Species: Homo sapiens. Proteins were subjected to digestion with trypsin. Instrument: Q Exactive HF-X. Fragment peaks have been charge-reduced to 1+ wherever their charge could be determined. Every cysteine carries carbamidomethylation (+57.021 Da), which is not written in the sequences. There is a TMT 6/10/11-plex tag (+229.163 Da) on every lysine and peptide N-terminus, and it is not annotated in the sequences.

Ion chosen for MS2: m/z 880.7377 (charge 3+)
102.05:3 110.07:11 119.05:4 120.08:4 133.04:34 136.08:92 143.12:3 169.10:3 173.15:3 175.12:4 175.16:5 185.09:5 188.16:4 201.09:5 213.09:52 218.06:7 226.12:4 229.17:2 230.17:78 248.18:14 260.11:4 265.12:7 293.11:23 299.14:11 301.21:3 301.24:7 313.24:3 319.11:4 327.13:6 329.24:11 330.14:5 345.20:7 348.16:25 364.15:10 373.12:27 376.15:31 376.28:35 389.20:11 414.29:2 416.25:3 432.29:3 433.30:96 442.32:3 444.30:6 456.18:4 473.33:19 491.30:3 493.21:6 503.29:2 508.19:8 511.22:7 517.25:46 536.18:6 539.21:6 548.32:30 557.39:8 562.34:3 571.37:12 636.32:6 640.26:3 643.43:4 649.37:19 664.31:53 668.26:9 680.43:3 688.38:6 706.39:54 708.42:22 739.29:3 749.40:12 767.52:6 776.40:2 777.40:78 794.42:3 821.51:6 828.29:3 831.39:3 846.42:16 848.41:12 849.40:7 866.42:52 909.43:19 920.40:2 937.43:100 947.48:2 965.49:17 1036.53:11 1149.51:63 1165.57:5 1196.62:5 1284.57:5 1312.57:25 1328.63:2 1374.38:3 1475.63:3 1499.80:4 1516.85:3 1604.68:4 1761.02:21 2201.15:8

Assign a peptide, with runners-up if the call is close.
1. DGDFICPDYYEAVCGTDGK	very strong

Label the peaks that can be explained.
376.28	y1
433.30	y2
548.32	y3
649.37	y4
706.39	y5
866.42	y6
965.49	y7
1036.53	y8
1165.57	y9
1328.63	y10
345.20	b1
517.25	b3
664.31	b4
777.40	b5
937.43	b6
1149.51	b8
1312.57	b9
1475.63	b10
1604.68	b11
688.38	y5-H2O
848.41	y6-H2O
849.40	y6-NH3
947.48	y7-H2O
636.32	a4
749.40	a5
909.43	a6
1284.57	a9
185.09	int(PD-CO)
201.09	int(EA)
213.09	int(PD)
218.06	int(CG)
260.11	int(VC)
265.12	int(YE-CO)
293.11	int(YE)
299.14	int(YY-CO)
319.11	int(CGT)
327.13	int(YY)
364.15	int(YEA)
373.12	int(CPD)
376.15	int(PDY)
456.18	int(YYE)
536.18	int(CPDY)
539.21	int(PDYY)
668.26	int(PDYYE)
739.29	int(PDYYEA)
102.05	immonium E
120.08	immonium F
133.04	immonium C(cam)
136.08	immonium Y
230.17	cleaved tag

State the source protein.
Serine protease inhibitor Kazal-type 5 (SPINK5, Q9NQ38), residues 106 to 124.

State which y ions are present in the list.
y1, y2, y3, y4, y5, y6, y7, y8, y9 and y10.